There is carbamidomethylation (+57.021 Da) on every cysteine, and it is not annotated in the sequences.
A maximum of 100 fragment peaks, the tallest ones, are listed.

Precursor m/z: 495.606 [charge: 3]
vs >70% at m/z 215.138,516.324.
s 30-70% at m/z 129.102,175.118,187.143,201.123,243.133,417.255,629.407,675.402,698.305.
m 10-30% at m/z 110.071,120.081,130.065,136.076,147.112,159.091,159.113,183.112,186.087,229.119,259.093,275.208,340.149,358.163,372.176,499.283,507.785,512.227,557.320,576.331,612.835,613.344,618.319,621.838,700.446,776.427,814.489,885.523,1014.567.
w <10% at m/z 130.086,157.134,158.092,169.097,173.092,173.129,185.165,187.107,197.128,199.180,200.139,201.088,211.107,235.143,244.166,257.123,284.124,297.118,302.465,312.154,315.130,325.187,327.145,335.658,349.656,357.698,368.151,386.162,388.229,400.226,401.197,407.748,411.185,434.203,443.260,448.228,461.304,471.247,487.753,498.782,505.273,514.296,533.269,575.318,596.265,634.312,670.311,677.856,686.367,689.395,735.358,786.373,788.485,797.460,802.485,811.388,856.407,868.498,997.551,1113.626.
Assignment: LEEVEANAIVGGKR (99%)
Calculated monoisotopic mass: 1483.7995 Da
Share of listed intensity explained: 56%
Bonds covered: 11 of 13
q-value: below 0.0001
Source protein: Paramyosin (100114679, A0A7M7H8N9)
Protein positions: 726-739
Order not shown by the fragments: G11-K13
Fragment annotation:
175.118 → y1
417.255 → y4
516.324 → y5
629.407 → y6
700.446 → y7
814.489 → y8
407.748 → y8++
885.523 → y9
443.260 → y9++
1014.567 → y10
507.785 → y10++
1113.626 → y11
557.320 → y11++
621.838 → y12++
686.367 → y13++
243.133 → b2
372.176 → b3
471.247 → b4
856.407 → b8
158.092 → y1-NH3
400.226 → y4-NH3
797.460 → y8-NH3
868.498 → y9-NH3
997.551 → y10-NH3
498.782 → y10-H2O++
612.835 → y12-H2O++
677.856 → y13-NH3++
215.138 → a2
173.092 → int EA-CO
186.087 → int AN
201.088 → int EA
201.123 → int EV-CO
211.107 → int EV-H2O
229.119 → int EV
257.123 → int ANA
259.093 → int EE
297.118 → int EAN-H2O
315.130 → int EAN
340.149 → int EEV-H2O
358.163 → int EEV
499.283 → y10-H2O++ iso1

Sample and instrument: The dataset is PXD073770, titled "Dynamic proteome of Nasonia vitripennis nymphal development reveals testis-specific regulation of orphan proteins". The analysed material came from Nasonia vitripennis. The protease here was trypsin. Acquisition was done on Q Exactive HF.